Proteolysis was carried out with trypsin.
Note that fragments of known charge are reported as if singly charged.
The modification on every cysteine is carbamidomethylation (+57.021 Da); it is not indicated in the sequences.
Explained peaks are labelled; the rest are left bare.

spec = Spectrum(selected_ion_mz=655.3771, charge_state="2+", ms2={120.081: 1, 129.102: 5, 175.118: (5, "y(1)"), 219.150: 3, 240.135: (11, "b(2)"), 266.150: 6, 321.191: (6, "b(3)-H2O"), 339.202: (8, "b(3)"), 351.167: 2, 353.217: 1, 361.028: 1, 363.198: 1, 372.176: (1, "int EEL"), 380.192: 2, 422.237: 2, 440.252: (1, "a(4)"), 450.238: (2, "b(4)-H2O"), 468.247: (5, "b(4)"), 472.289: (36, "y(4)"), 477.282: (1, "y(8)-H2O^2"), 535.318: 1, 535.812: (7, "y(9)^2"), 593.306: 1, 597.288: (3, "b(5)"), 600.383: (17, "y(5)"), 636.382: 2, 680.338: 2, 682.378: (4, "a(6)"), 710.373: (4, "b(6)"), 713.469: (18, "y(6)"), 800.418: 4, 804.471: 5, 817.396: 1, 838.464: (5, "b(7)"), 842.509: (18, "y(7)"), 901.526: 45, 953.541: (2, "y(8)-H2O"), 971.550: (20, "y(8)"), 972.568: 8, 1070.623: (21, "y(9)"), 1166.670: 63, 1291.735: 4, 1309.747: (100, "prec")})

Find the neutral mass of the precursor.
1308.740 Da, calculated as (m/z − 1.00728) × 2.

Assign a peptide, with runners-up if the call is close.
1. (pyro)-QKVEELKPSLR: confident

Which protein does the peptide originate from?
Signal recognition particle subunit SRP68 (LOC118264235, A0A2H1WXZ3, Spodoptera frugiperda), residues 211 to 221 (not unique: other genes encoding it, 1).

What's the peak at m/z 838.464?
For m/z 838.464, the assignment is b(7): the first 7 residues (QKVEELK), charge 1+.